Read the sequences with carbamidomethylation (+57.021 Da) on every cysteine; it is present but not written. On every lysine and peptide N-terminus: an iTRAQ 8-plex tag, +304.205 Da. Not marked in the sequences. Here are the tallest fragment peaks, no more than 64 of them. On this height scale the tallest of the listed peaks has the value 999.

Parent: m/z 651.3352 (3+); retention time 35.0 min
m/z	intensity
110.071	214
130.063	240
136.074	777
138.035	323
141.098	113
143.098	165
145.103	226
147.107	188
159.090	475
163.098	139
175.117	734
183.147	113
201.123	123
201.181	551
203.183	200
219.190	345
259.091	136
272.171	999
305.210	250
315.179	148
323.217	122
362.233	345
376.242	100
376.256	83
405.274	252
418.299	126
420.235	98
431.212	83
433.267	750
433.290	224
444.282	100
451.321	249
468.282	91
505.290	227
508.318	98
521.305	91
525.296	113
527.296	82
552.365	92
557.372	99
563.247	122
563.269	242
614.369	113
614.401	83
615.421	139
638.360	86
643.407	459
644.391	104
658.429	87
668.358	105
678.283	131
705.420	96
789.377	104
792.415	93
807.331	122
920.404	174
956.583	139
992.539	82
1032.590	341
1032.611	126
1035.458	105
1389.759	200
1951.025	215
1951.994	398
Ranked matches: {"RLTLEDLEDSWDR": "highly likely"}
PTMs: only the fixed ones | Molecular formula: C77[13C]7H134N23[15N]O29 | Precursor mass error: -5.9 ppm | Share of listed intensity explained: 23% | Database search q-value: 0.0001 | Source protein: MPN domain-containing protein (Ahy_A07g037399, A0A445CIN5) | Precursor neutral mass: 1950.984 Da
Peak assignments:
W immonium	159.090
y1	175.117
cleaved tag	305.210
b2-17	557.372
y4	563.247
b3-17	658.429
y5	678.283
y6	807.331
y7	920.404
b6	1032.590
b9	1389.759
precursor	1951.994

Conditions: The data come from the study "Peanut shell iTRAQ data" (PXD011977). The sample material stems from Arachis hypogaea. Experimental condition: run type: fraction series; material: shell; extract: high-pH reversed-phase peptide fraction; itraq channels: mixed treatment conditions. Protein cleavage by trypsin. The instrument was TripleTOF 5600.